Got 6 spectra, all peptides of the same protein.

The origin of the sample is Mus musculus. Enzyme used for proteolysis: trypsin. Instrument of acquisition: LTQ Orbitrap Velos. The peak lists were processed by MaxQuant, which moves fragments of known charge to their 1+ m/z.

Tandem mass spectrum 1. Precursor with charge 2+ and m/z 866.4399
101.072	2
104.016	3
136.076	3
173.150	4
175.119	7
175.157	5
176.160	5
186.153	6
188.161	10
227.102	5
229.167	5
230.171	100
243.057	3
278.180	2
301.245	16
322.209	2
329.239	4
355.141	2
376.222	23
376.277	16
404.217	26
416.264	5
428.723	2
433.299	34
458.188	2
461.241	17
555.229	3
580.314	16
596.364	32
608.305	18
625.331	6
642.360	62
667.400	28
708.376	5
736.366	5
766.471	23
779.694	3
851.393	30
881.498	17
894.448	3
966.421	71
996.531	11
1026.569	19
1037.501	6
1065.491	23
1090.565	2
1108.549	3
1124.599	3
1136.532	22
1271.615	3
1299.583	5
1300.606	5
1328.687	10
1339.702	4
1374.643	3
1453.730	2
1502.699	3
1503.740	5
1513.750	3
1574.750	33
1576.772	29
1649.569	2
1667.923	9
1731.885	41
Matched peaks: 101.07 immonium Q | 136.08 immonium Y | 230.17 whole tag | 376.22 a1 | 376.28 y1 | 404.22 b1 | 433.30 y2 | 458.19 internal-QDDV | 461.24 b2 | 580.31 a3 | 596.36 y3 | 608.31 b3 | 667.40 y4 | 708.38 a4 | 736.37 b4 | 766.47 y5 | 851.39 b5 | 881.50 y6 | 966.42 b6 | 996.53 y7 | 1037.50 a7 | 1065.49 b7 | 1124.60 y8 | 1136.53 b8 | 1299.58 b9 | 1328.69 y10 | 1731.89 p
Best hit: (+229.16)-C(+71.04)GFQDDVAYGK(+229.16)
Assignment confidence: confident, 99%

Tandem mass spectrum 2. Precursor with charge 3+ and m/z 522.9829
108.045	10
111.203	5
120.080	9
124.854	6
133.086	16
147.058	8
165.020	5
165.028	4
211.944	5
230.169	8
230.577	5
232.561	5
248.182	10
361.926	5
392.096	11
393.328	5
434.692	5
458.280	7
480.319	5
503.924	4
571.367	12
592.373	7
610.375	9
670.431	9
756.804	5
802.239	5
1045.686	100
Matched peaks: 120.08 immonium F | 230.17 whole tag | 458.28 b2 | 571.37 b3 | 592.37 y3-H2O | 610.38 y3 | 670.43 b4
Best hit: (+229.16)-DLIVC(+71.04)LFSK(+229.16)
Assignment confidence: probable, 95%

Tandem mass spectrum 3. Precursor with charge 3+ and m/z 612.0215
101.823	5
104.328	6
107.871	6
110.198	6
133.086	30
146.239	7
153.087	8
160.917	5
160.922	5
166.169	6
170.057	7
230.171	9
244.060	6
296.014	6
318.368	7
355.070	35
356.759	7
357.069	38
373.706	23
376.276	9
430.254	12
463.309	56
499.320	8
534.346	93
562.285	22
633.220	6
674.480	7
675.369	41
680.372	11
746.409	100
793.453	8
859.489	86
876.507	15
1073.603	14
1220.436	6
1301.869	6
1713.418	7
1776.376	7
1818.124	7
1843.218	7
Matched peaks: 230.17 whole tag | 376.28 y1 | 463.31 y2 | 534.35 y3 | 562.29 b3 | 675.37 b4 | 746.41 b5 | 859.49 b6 | 876.51 y6
Best hit: (+229.16)-NSMIALVDNLASK(+229.16)
Assignment confidence: confident, 99%

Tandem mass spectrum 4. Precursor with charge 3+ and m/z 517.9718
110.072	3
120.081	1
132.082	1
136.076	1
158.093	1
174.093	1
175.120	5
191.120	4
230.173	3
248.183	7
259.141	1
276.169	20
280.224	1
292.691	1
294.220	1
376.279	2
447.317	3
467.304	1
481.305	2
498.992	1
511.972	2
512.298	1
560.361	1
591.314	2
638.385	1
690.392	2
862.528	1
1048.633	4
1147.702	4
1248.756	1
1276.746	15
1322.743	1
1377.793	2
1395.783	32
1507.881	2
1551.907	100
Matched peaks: 158.09 y1-NH3 | 175.12 y1 | 230.17 whole tag | 259.14 y2-NH3 | 276.17 y2 | 294.22 b1 2+ | 481.31 b4 2+ | 511.97 p-H2O 3+ | 512.30 p-NH3 3+ | 591.31 y5 | 862.53 b3 | 1048.63 b5 | 1147.70 b6 | 1248.76 a7 | 1276.75 b7 | 1377.79 b8 | 1551.91 p
Best hit: (+229.16)-K(+229.16)C(+71.04)TVSVETR
Assignment confidence: probable, 90%

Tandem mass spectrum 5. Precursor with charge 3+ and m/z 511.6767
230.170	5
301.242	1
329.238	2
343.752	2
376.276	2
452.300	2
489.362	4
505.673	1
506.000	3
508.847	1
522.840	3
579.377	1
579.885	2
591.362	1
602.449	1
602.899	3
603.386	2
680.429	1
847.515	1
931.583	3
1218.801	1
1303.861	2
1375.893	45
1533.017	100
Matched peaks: 230.17 whole tag | 301.24 a1 | 329.24 b1 | 343.75 b2 2+ | 376.28 y1 | 489.36 y2 | 505.67 p-H2O 3+ | 506.00 p-NH3 3+ | 522.84 b5 2+ | 579.38 b6 2+ | 602.45 y3 | 602.90 y6 2+ | 847.52 y5 | 931.58 b4 | 1533.02 p
Best hit: (+229.16)-VK(+229.16)NMLLK(+229.16)
Assignment confidence: confident, 99%

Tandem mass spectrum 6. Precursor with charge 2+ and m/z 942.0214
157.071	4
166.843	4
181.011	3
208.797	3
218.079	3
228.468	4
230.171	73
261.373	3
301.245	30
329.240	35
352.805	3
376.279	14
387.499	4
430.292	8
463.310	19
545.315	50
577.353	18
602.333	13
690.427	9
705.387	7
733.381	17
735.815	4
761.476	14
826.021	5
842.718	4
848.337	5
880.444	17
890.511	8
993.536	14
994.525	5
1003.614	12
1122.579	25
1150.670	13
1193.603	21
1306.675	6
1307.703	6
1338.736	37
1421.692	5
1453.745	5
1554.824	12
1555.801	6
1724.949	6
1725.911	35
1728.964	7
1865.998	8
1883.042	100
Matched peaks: 230.17 whole tag | 301.25 a1 | 329.24 b1 | 376.28 y1 | 430.29 b2 | 463.31 y2 | 545.32 b3 | 577.35 y3 | 602.33 b4 | 690.43 y4 | 705.39 a5 | 733.38 b5 | 761.48 y5 | 880.44 b6 | 890.51 y6 | 993.54 b7 | 1003.61 y7 | 1122.58 b8 | 1150.67 y8 | 1193.60 b9 | 1306.68 b10 | 1338.74 y10 | 1453.75 y11 | 1554.82 y12 | 1883.04 p
Best hit: (+229.16)-VTDGMFLEALNSK(+229.16)
Assignment confidence: confident, 99%

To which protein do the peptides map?
Unconventional myosin-Id (Myo1d, Q5SYD0).

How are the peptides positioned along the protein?
VKNMLLK (134-140), VTDGMFLEALNSK (466-478), NSMIALVDNLASK (570-582), CGFQDDVAYGK (666-676), DLIVCLFSK (926-934), KCTVSVETR (976-984).

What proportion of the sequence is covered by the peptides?
Sequence coverage: 62/1006 residues, 6%.